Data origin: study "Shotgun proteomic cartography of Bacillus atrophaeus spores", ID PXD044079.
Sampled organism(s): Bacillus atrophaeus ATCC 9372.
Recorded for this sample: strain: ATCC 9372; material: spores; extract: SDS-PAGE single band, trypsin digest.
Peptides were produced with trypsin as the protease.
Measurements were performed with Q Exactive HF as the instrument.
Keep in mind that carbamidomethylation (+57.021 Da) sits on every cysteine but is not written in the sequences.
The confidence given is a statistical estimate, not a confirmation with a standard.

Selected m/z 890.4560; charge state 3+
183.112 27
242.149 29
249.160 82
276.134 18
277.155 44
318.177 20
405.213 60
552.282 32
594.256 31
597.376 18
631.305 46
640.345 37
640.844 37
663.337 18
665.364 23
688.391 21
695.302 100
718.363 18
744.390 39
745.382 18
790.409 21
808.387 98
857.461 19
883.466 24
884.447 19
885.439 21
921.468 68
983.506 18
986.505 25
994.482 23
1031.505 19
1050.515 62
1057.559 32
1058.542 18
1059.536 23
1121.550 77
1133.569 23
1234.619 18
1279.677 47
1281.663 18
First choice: YLQFLQEQKEQLAEIITM(ox)ENGK
Confidence: 0.99
Modified residues: oxidation on M18
Molecular formula: C118H189N29O39S
Calculated mass: 2668.3418 Da
Intensity explained: 68%
Bond coverage: 12 of 21
Measured neutral mass: 2668.346 Da
Order taken from the database: Y1-L2, Q6-Q8, K9-Q11, A13-E14, M18-E19, N20-K22
Marked peaks:
242.149: internal-LQ
249.160: a2
276.134: internal-QF
277.155: b2
318.177: y3
405.213: b3
552.282: b4
594.256: y5
631.305: y6-CH4SO
665.364: b5
695.302: y6
718.363: b11++
744.390: y7-CH4SO
808.387: y7
884.447: parent-H2O+++
921.468: y8
994.482: y17-NH3++
1050.515: b8
1057.559: y10-CH4SO
1059.536: y18++
1121.550: y10